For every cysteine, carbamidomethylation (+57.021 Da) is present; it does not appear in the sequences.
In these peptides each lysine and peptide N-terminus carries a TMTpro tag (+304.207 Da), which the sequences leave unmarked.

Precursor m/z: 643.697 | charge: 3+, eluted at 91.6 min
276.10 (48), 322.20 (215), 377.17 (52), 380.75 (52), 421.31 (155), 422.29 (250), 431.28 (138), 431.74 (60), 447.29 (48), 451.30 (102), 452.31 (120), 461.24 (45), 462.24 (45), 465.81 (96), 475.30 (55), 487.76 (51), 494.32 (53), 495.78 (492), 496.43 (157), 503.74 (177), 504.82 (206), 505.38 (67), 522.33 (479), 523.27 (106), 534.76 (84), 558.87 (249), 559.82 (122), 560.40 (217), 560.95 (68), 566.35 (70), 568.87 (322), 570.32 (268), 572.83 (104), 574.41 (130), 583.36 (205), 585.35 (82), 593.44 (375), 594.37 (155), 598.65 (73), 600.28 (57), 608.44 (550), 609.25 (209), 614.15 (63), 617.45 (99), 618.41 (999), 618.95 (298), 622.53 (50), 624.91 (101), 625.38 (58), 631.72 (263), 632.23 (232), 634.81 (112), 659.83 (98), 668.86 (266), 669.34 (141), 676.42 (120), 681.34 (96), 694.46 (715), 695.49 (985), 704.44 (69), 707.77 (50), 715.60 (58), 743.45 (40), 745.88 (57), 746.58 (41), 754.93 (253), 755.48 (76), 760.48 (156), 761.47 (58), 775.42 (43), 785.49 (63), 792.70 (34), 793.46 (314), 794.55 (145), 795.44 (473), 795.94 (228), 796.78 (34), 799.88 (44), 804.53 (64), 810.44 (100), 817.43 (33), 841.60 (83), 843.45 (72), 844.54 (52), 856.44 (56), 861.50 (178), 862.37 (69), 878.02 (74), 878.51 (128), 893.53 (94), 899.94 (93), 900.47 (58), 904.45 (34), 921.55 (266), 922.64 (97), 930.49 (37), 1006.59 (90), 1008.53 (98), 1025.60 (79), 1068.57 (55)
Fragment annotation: [(322.20, "y(2)"), (421.31, "y(3)"), (461.24, "y(8)++"), (475.30, "b(2)"), (495.78, "b(7)-H2O++"), (504.82, "b(7)++"), (522.33, "y(4)"), (523.27, "y(4) iso1"), (534.76, "y(9)++"), (568.87, "b(8)++"), (574.41, "b(3)"), (585.35, "y(10)++"), (593.44, "y(5)"), (594.37, "y(5) iso1"), (618.41, "b(9)++"), (668.86, "b(10)++"), (676.42, "y(6)-H2O"), (694.46, "y(6)"), (695.49, "b(11)-H2O++"), (704.44, "b(11)++"), (754.93, "b(12)++"), (760.48, "b(5)"), (761.47, "b(5) iso1"), (775.42, "y(7)-H2O"), (793.46, "y(7)"), (794.55, "y(7) iso1"), (795.44, "b(13)-H2O++"), (804.53, "b(13)++"), (861.50, "b(6)"), (862.37, "b(6) iso1"), (878.02, "b(14)++"), (921.55, "y(8)"), (922.64, "y(8) iso1"), (1008.53, "b(7)"), (1068.57, "y(9)")]
Best candidate: AVVGETFQVTATVFR (confidence 0.99)
Calculated mass: 1928.0692 Da
Matched intensity: 54%
Bonds covered: 12 of 14
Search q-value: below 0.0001
Protein's organism: Streptomyces formicae

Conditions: The sample under study is from Streptomyces formicae. The sample: material: whole-cell biomass; medium: SFM agar; time: 5 days growth. The proteins were cleaved with trypsin. Acquisition: CID on Orbitrap Eclipse. Fragment m/z values are accurate only to about 0.5.